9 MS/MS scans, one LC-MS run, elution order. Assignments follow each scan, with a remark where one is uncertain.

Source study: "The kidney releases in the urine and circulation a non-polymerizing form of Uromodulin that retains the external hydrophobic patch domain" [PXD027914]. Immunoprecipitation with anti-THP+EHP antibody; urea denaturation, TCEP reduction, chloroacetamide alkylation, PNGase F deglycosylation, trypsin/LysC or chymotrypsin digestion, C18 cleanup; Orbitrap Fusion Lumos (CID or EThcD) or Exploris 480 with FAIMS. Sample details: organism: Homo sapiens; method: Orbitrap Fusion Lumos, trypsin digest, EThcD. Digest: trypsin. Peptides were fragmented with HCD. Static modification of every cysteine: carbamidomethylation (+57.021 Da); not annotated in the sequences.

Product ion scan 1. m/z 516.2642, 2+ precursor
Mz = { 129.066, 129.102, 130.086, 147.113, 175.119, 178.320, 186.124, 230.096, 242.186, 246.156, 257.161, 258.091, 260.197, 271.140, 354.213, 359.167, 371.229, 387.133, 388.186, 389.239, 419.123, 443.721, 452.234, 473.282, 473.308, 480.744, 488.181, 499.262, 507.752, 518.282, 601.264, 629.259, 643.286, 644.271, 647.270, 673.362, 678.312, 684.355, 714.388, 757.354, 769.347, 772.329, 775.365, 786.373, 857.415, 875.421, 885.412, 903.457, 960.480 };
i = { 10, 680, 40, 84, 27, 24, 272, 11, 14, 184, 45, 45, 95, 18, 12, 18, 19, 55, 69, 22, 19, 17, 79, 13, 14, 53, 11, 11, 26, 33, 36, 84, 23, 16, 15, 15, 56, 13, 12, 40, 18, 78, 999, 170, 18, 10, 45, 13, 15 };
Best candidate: RSDNVVDAR [90%]
PTMs: none; Molecular formula: C40H70N16O16; Precursor mass error: -1.7 ppm; Share of listed intensity explained: 13%; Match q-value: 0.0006
Peak assignments:
175.12: y1
246.16: y2
359.17: b3
507.75: precursor-NH3++
673.36: y6
769.35: b7-NH3
786.37: b7
857.42: b8
875.42: y8

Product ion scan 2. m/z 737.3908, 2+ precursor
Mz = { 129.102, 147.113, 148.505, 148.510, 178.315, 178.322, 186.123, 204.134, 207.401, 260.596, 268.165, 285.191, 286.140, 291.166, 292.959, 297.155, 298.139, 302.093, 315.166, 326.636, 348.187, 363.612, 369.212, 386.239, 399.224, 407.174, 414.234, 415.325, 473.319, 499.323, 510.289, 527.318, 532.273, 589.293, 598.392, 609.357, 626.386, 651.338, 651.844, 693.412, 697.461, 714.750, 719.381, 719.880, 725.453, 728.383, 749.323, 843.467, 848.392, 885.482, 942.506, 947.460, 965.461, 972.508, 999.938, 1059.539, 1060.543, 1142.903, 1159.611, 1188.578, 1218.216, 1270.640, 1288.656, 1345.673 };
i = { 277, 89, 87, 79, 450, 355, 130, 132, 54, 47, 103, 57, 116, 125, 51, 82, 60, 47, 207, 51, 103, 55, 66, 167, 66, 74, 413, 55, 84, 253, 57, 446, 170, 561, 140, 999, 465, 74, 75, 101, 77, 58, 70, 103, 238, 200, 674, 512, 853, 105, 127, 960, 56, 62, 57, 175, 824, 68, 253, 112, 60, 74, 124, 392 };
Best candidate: KGEVIVVCGPSGSGK [99%]
PTMs: only the fixed ones; Molecular formula: C62H108N18O21S; Precursor mass error: +0.9 ppm; Share of listed intensity explained: 75%; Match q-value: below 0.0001
Peak assignments:
129.10: y1-H2O
147.11: y1
186.12: b2
204.13: y2
286.14: internal-GEV
291.17: y3
297.16: b3-H2O
298.14: b3-NH3
315.17: b3
348.19: y4
386.24: a4
399.22: internal-GEVI
414.23: b4
499.32: a5
510.29: b5-NH3
527.32: b5
532.27: y6
589.29: y7
598.39: a6
609.36: b6-NH3
626.39: b6
697.46: a7
725.45: b7
728.38: precursor-H2O++
749.32: y8
848.39: y9
885.48: b8
942.51: b9
947.46: y10
1060.54: y11
1159.61: y12
1270.64: b13
1288.66: y13
1345.67: y14
Probably co-isolated: ATLESEPGTDGLRK (2+), giving y4 473.32, y8 843.47, y9 972.51, y10 1059.54, y11 1188.58

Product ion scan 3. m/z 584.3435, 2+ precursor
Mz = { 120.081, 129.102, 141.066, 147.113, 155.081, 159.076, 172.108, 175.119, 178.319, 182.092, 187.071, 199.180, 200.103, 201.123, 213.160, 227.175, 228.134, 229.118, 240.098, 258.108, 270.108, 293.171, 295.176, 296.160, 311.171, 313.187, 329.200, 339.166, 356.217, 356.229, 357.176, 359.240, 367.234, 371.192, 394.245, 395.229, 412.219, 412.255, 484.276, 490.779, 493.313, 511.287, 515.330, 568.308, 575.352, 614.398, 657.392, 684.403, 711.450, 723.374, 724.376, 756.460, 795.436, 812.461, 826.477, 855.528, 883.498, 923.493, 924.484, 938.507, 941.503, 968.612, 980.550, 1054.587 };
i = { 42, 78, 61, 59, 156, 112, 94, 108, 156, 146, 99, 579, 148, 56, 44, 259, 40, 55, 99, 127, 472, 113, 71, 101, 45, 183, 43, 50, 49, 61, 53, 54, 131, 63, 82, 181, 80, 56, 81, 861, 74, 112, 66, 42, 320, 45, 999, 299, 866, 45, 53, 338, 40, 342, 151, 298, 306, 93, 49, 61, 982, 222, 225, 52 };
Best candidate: LIEQVPELAR [50%]; else LLEQVPELAR [50%]
The I/L forms fit the peaks equally well.
Peak assignments (first sequence):
175.12: y1
199.18: a2
227.18: b2
293.17: y5++
339.17: internal-EQV-H2O
356.22: b3
357.18: internal-EQV
359.24: y3
371.19: internal-IEQ
484.28: b4
568.31: y5-NH3
684.40: y6
795.44: y7-NH3
812.46: y7
923.49: y8-H2O
924.48: y8-NH3
941.50: y8
1054.59: y9
Probably co-isolated: QAIVVPGSGLVK (2+), giving y1 147.11, b2 200.10, b3 313.19, b4 412.26, y7 657.39, y8 756.46, y9 855.53, y10 968.61

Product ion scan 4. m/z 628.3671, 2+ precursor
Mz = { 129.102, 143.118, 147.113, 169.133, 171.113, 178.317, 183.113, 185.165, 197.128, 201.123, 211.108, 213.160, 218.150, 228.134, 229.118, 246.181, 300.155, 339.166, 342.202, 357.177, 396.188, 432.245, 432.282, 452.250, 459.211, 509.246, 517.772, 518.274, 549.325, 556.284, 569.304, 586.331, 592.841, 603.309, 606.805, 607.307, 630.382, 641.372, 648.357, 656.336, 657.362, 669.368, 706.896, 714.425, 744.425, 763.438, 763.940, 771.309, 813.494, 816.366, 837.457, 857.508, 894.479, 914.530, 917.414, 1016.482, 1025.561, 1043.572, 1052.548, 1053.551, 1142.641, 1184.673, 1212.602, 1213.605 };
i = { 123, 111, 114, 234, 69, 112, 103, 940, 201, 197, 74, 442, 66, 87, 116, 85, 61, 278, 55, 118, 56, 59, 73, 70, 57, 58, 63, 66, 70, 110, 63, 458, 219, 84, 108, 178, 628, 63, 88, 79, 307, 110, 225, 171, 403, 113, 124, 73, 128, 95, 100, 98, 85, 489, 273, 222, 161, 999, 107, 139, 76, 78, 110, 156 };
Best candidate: LVEGLNPTTLAK [99%]
PTMs: none; Molecular formula: C56H98N14O18; Precursor mass error: +1.0 ppm; Share of listed intensity explained: 49%; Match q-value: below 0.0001
Peak assignments:
129.10: y1-H2O
143.12: internal-GL-CO
147.11: y1
171.11: internal-GL
185.17: a2
201.12: y2-NH3
211.11: internal-VE-H2O
213.16: b2
218.15: y2
228.13: internal-LN
229.12: internal-VE
300.16: internal-EGL
342.20: b3
432.28: y4
630.38: y6
744.43: y7
857.51: y8
914.53: y9
1025.56: y10-H2O
1043.57: y10
1142.64: y11
Probably co-isolated: GGGLDRLPAGTGIEPVVTCSHGEVK (4+), giving y2 246.18, y4 432.25, b6 556.28, y5 569.30, y6 656.34, b7 669.37, y7 816.37, b9 837.46, b10 894.48, y8 917.41, y9 1016.48, b12 1052.55, y11 1212.60

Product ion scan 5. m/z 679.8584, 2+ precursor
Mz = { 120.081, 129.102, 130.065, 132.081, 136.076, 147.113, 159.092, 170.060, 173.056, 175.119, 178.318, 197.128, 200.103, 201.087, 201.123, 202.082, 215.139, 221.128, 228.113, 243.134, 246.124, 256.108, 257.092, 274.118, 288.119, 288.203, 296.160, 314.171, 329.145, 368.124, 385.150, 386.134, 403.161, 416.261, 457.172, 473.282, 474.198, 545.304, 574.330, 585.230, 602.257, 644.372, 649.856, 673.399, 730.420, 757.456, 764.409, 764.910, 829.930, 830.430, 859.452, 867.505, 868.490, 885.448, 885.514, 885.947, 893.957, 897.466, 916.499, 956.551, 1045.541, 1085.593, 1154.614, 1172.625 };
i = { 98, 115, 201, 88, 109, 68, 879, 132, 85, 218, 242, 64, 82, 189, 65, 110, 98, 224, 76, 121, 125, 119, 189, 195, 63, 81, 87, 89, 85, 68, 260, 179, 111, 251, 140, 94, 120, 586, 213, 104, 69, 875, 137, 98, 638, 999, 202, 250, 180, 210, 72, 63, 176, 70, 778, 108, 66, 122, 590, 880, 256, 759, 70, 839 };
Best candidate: WSEAQLVEQIR [99%]
PTMs: none; Molecular formula: C60H95N17O19; Precursor mass error: +2.4 ppm; Share of listed intensity explained: 60%; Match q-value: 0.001
Peak assignments:
159.09: W immonium
175.12: y1
200.10: internal-AQ
201.09: internal-EA
246.12: a2
256.11: b2-H2O
274.12: b2
288.12: internal-SEA
288.20: y2
329.15: internal-EAQ
385.15: b3-H2O
403.16: b3
416.26: y3
474.20: b4
545.30: y4
585.23: b5-NH3
602.26: b5
644.37: y5
757.46: y6
867.51: y7-H2O
868.49: y7-NH3
885.51: y7
956.55: y8
1085.59: y9
1154.61: y10-H2O
1172.63: y10

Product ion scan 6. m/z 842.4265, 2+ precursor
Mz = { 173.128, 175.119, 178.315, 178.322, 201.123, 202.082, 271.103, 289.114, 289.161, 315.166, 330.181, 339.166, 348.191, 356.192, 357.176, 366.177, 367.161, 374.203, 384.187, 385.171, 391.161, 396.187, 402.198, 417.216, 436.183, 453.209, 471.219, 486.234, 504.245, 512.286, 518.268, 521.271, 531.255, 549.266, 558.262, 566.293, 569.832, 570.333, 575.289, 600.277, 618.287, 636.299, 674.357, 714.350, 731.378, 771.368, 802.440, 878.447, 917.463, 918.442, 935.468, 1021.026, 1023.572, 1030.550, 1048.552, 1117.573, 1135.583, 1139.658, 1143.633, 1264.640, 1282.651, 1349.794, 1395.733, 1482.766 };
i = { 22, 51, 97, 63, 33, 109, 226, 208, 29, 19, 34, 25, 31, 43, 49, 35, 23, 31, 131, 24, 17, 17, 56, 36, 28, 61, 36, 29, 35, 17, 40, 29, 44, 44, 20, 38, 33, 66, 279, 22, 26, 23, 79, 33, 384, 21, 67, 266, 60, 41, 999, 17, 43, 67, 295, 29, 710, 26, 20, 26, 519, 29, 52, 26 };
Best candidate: SNSLFSLGFGVGTQNR [99%]
PTMs: none; Molecular formula: C73H114N22O24; Precursor mass error: +0.5 ppm; Share of listed intensity explained: 84%; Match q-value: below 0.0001
Peak assignments:
173.13: internal-SL-CO
175.12: y1
201.12: internal-SL
202.08: b2
271.10: b3-H2O
289.11: b3
289.16: y2
315.17: internal-NSL
330.18: internal-SLF-H2O
348.19: internal-SLF
374.20: a4
384.19: b4-H2O
385.17: b4-NH3
402.20: b4
417.22: y3
518.27: y4
521.27: a5
531.26: b5-H2O
549.27: b5
558.26: y5-NH3
575.29: y5
618.29: b6-H2O
636.30: b6
674.36: y6
714.35: y7-NH3
731.38: y7
878.45: y8
917.46: y9-H2O
918.44: y9-NH3
935.47: y9
1030.55: y10-H2O
1048.55: y10
1117.57: y11-H2O
1135.58: y11
1264.64: y12-H2O
1282.65: y12
1395.73: y13
1482.77: y14

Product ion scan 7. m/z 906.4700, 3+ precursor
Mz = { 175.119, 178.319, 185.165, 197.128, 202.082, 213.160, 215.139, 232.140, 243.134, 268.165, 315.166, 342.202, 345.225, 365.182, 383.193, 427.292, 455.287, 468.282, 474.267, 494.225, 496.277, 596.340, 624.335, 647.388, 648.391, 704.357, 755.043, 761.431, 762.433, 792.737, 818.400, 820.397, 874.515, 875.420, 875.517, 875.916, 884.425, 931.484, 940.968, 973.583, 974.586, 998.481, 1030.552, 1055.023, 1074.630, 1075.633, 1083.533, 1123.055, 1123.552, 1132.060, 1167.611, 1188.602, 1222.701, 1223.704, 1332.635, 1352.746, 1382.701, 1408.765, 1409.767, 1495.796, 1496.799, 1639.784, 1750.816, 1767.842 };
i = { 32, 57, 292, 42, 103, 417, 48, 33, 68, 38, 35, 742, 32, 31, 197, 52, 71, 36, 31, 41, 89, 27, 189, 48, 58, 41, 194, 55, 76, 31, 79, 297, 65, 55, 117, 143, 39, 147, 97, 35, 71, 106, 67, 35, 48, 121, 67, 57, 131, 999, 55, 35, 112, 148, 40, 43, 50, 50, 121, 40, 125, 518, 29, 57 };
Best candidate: VIEIPGIDIQPCGGTHVLNTEEIGR [99%]
PTMs: only the fixed ones; Molecular formula: C117H193N33O39S; Precursor mass error: +1.0 ppm; Share of listed intensity explained: 74%; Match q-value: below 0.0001
Peak assignments:
175.12: y1
185.17: a2
213.16: b2
215.14: internal-IE-CO
232.14: y2
243.13: internal-IE
268.17: internal-IPG
342.20: b3
345.23: y3
383.19: internal-PGID
427.29: a4
455.29: b4
474.27: y4
496.28: internal-PGIDI
624.34: internal-PGIDIQ
704.36: y6
792.74: y22+++
818.40: y7
820.40: y15++
875.42: y16-H2O++
875.92: y16-NH3++
884.43: y16++
931.48: y8
940.97: y17++
998.48: y18++
1030.55: y9
1055.02: y19++
1083.53: y20++
1123.06: y21-H2O++
1123.55: y21-NH3++
1132.06: y21++
1167.61: y10
1188.60: y22++
1382.70: y13
1639.78: y15
1750.82: y16-NH3
1767.84: y16
Probably co-isolated: SNLSGEFTVINPYLVR (2+), giving b2 202.08, b3 315.17, y5 647.39, y6 761.43, y7 874.52, y8 973.58, y9 1074.63

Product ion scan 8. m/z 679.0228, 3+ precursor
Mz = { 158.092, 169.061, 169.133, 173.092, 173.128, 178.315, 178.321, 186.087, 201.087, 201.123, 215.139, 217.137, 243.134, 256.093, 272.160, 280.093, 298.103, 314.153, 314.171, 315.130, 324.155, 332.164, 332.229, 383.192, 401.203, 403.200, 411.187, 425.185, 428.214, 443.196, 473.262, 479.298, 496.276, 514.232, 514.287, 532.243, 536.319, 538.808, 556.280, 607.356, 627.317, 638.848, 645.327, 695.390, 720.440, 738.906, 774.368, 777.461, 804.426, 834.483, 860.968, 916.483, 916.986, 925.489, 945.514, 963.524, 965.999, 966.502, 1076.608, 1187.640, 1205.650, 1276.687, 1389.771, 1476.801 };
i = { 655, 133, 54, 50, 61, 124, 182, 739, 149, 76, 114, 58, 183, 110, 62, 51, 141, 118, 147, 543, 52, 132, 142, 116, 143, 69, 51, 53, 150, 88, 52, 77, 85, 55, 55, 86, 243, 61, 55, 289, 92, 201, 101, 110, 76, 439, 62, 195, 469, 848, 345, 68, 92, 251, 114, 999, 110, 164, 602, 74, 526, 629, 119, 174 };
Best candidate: NAELMSLAEIEGGIAGFGKK [99%]
PTMs: none; Molecular formula: C89H147N23O29S; Precursor mass error: +0.5 ppm; Share of listed intensity explained: 86%; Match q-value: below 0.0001
Peak assignments:
158.09: a2
169.06: b2-NH3
173.09: internal-AE-CO
173.13: internal-SL-CO
186.09: b2
201.09: internal-AE
201.12: internal-SL
215.14: internal-EL-CO
243.13: internal-EL
272.16: internal-SLA
298.10: b3-NH3
314.15: internal-LMS-H2O
314.17: internal-AEL
315.13: b3
332.16: internal-LMS
332.23: y3
401.20: internal-SLAE
403.20: internal-MSLA
411.19: b4-NH3
428.21: b4
473.26: y10-H2O++
479.30: y4
536.32: y5
538.81: y11++
607.36: y6
638.85: y13++
695.39: y14++
720.44: y7
738.91: y15++
777.46: y8
804.43: y16++
834.48: y9
860.97: y17++
916.48: y18-H2O++
916.99: y18-H2O++ isotope
925.49: y18++
945.51: y10-H2O
963.52: y10
1076.61: y11
1187.64: y12-H2O
1205.65: y12
1276.69: y13
1389.77: y14
1476.80: y15

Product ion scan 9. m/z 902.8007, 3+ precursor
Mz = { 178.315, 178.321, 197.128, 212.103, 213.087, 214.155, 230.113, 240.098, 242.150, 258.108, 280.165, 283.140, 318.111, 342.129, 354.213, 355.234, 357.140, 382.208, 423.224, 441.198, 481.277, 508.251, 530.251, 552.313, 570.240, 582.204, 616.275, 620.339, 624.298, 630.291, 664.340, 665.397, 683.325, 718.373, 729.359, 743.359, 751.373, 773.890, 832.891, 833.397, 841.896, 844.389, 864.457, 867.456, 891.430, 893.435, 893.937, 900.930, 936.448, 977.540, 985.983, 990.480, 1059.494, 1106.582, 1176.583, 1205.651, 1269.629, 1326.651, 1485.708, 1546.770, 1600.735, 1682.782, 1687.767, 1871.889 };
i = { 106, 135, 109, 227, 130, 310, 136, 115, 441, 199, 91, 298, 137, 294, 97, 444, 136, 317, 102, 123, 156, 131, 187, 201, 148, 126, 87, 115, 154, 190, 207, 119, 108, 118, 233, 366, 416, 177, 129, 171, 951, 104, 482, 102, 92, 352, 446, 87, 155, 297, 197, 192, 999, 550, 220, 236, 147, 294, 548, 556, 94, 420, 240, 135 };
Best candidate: QLLPNAVVAISDPSWENHQALFEK [85%]; else something else [15%]
PTMs: none; Molecular formula: C123H188N32O37; Precursor mass error: -0.4 ppm; Share of listed intensity explained: 30%; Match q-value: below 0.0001
Peak assignments:
214.16: a2
242.15: b2
283.14: internal-PNA
355.23: b3
382.21: internal-PNAV
423.22: y3
481.28: internal-PNAVV
552.31: internal-PNAVVA
620.34: b6-NH3
718.37: y6-NH3
743.36: y12++
844.39: y14++
900.93: y15++
936.45: y16++
985.98: y17++
1176.58: y21++
1485.71: y12
1600.74: y13
1687.77: y14
1871.89: y16
Probably co-isolated: QEPDEVEILSGVFEGR (2+), giving b2 258.11, y4 508.25, y6 664.34, y7 751.37, y8 864.46, y9 977.54, y10 1106.58, y11 1205.65, y14 1546.77